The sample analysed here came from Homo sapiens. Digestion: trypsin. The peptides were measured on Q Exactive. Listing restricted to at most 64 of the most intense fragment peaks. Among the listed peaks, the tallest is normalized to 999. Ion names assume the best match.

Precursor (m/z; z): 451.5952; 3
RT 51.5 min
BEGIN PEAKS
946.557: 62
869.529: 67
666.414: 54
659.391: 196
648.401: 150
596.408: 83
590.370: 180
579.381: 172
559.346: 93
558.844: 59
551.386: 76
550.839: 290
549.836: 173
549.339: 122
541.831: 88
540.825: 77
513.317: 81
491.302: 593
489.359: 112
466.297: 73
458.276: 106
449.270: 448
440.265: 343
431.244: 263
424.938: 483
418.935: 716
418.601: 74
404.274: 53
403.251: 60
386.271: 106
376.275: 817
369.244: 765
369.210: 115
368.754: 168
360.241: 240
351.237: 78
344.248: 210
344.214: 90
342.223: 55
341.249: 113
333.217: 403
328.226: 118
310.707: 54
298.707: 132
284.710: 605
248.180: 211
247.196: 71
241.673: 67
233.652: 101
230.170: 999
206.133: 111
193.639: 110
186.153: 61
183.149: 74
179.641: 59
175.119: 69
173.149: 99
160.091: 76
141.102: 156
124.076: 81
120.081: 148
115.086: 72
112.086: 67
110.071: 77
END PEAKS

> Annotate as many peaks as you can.
376.275 y1 +K[TMT6plex], 491.302 y2 +D, 590.370 y3 +V, 386.271 b1 +[TMT6plex]-R, 193.639 b1(2+), 596.408 b3 +PL, 298.707 b3(2+), 659.391 y4-H3PO4, 869.529 y6-H3PO4, 466.297 b2-NH3, 233.652 b2-NH3(2+), 579.381 b3-NH3, 333.217 b4-H3PO4(2+), 440.265 b6-H3PO4(2+), 418.935 prec-H3PO4(3+), 112.086 R-NH3 immonium, 230.170 whole tag

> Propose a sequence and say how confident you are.
- [TMT6plex]-RPLS[Phospho]VDK[TMT6plex], almost certain, 99%

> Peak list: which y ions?
y1, y2 and y3.

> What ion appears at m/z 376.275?
m/z 376.275 corresponds to y1, i.e. the last residue (K), charge 1+.

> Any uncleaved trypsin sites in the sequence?
No missed cleavages.